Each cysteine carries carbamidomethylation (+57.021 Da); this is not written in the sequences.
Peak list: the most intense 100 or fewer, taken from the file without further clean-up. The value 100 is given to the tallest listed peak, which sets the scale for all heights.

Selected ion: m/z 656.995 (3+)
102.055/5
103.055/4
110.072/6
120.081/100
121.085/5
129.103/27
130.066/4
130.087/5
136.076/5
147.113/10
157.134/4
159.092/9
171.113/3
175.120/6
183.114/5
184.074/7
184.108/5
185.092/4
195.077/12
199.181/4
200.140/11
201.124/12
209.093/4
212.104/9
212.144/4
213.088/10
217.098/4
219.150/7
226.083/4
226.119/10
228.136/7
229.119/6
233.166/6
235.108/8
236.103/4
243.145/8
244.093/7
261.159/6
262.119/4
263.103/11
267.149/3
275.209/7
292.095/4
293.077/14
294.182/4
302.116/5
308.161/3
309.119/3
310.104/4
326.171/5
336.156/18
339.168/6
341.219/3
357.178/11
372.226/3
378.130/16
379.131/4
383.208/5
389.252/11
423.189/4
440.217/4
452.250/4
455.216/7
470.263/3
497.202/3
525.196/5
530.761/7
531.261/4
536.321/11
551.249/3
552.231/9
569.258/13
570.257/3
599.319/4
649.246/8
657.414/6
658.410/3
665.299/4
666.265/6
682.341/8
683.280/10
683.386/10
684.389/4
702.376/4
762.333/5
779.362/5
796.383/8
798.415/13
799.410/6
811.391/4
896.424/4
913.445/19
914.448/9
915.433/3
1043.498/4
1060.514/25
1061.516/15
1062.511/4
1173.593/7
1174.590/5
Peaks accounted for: nothing assigned
Top candidate: no peptide assigned

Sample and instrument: Organism of origin: Neurospora crassa. Sample details: strain: FGSC 2489; genotype: wild type; medium: Vogel's salts, pre-grown on 2% sucrose; treatment: cellobiose; dose: 0.5%; time: 2 minute. The protein sample was treated with trypsin for digestion. The data come from Q Exactive.